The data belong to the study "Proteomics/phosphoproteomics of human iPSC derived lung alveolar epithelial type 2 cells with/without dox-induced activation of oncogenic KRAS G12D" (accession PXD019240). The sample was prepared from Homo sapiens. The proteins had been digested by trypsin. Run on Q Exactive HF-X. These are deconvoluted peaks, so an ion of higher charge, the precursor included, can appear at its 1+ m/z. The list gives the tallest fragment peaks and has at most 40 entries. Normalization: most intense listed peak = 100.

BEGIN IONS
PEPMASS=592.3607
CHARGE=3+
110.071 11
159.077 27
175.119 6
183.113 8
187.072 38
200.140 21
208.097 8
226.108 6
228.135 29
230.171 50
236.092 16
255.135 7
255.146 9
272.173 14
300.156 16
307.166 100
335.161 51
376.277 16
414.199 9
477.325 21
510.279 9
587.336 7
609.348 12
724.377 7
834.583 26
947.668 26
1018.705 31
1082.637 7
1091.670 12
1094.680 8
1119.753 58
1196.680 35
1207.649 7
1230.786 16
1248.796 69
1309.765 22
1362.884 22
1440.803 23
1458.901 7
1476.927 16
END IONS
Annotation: [(376.277, "y1"), (477.325, "y2"), (834.583, "y3"), (947.668, "y4"), (1018.705, "y5"), (1119.753, "y6"), (1248.796, "y7"), (187.072, "b2"), (300.156, "b3"), (414.199, "b4"), (1230.786, "y7-18"), (1458.901, "y9-17"), (159.077, "a2"), (200.140, "int LN-28"), (228.135, "int LN"), (230.171, "intact tag")]
Candidates, best first:
* DALNIETAIK(+229.16)TK(+229.16) - 0.99
Modifications: a TMT 6/10/11-plex tag on K10 and a TMT 6/10/11-plex tag on K12 | Molecular formula: C73[13C]8H141N17[15N]2O24 | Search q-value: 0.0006 | Precursor neutral mass: 1774.060 Da | Order not fixed by the main ion series: D1-A2